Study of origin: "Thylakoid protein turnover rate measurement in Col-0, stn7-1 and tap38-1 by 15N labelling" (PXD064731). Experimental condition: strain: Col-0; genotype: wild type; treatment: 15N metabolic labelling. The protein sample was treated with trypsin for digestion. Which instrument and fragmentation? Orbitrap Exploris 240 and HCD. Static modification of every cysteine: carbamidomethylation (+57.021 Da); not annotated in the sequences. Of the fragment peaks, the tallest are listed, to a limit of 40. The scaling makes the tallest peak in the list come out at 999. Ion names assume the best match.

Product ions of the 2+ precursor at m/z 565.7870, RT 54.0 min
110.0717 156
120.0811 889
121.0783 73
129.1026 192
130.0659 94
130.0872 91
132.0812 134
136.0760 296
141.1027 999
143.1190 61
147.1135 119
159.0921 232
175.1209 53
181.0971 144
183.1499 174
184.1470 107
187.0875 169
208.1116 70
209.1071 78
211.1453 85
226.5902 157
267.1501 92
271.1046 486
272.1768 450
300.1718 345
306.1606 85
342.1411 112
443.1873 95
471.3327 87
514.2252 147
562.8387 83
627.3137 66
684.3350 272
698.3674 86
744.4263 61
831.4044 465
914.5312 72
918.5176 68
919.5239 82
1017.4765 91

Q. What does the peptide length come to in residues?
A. It has 10 residues.

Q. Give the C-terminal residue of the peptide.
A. Aspartate, D.

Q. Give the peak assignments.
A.
y2 +HD	271.10
y3 +A	342.14
y4 +T	443.19
y5 +A	514.23
y6 +I	627.31
y7 +G	684.34
y8 +F	831.40
y9 +W	1017.48
b2 +IW	300.17
a2	272.18
immonium H	110.07
immonium F	120.08
immonium W	159.09

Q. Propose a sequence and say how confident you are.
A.
* IWFGIATAHD	firm

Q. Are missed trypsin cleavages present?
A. None were missed.